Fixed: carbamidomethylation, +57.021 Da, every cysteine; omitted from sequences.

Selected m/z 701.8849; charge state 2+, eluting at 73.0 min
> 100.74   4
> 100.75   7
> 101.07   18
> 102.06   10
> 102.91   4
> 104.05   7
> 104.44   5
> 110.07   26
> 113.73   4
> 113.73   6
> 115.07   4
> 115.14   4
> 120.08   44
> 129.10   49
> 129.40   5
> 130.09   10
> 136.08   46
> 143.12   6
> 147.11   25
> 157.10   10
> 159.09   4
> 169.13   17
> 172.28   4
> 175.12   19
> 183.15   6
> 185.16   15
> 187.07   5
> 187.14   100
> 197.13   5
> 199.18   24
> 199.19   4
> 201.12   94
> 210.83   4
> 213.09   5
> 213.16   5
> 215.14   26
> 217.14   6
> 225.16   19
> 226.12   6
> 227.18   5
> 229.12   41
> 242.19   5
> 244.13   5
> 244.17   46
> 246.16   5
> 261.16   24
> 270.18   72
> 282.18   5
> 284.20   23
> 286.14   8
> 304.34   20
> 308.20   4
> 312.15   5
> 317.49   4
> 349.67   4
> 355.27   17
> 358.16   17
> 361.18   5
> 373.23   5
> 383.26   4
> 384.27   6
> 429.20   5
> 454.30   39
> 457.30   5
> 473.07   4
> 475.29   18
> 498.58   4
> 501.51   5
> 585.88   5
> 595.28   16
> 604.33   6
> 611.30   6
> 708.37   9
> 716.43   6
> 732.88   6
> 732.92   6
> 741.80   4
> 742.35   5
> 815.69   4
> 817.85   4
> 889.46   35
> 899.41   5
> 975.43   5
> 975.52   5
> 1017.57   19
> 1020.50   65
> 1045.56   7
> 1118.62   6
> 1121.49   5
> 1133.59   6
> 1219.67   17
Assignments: 102.06 (Imm-E), 104.05 (Imm-M), 129.10 (a2), 130.09 (y1-NH3), 147.11 (y1), 157.10 (b2), 242.19 (a3), 244.13 (y2-NH3), 261.16 (y2), 270.18 (b3), 284.20 (int. GLI), 286.14 (int. GEV), 355.27 (a4), 358.16 (int. EVE), 383.26 (b4), 475.29 (y4), 604.33 (y5), 889.46 (y8), 1020.50 (y9), 1133.59 (y10)
Proposed peptide: VGLIMGEVETINK (prob. 99%)
Theoretical neutral mass: 1401.7538 Da; Precursor mass error: +1.1 ppm; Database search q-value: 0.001

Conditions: The digest was prepared with trypsin. Mass spectrometer used: Q Exactive.